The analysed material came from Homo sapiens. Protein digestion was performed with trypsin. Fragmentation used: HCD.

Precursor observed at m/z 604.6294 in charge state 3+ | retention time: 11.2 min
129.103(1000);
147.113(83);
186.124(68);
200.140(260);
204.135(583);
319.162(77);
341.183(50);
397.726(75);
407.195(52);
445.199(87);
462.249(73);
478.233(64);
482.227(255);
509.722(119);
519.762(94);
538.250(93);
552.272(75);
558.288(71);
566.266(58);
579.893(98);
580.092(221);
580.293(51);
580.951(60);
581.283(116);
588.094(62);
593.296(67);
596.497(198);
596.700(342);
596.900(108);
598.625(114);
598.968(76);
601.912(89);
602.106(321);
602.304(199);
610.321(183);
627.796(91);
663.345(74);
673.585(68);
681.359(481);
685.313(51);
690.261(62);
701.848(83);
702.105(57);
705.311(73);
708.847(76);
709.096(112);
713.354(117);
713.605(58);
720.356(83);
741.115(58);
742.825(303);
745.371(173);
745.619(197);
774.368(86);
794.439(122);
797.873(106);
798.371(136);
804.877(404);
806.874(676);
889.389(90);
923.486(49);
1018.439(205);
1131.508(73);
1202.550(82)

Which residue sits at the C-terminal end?
Lysine, written K.

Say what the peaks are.
147.11 is y1 +K; 204.14 is y2 +G; 319.16 is y3 +D; 482.23 is y4 +Y; 610.32 is y5 +K; 681.36 is y6 +A; 341.18 is y6^2; 794.44 is y7 +I; 397.73 is y7^2; 923.49 is y8 +E; 462.25 is y8^2; 519.76 is y9^2 +D; 627.80 is y11^2 +TD; 685.31 is y12^2 +D; 742.83 is y13^2 +D; 806.87 is y14^2 +K; 538.25 is y14^3; 580.95 is y15^3 +K; 200.14 is b2 +AK; 558.29 is b5 +KDD; 774.37 is b7 +TD; 889.39 is b8 +D; 445.20 is b8^2; 1018.44 is b9 +E; 509.72 is b9^2; 566.27 is b10^2 +I; 1202.55 is b11 +A; 804.88 is b14^2 +KYD; 129.10 is y1-18; 186.12 is y2-18; 593.30 is y5-17; 663.35 is y6-18; 797.87 is y14-18^2; 598.63 is parent-18^3; 407.20 is int(KYD); 478.23 is int(AKYD); 581.28 is y15^3+i; 798.37 is y14-18^2+i

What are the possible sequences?
AKKDDTDDEIAKYDGK
Confidence: 0.99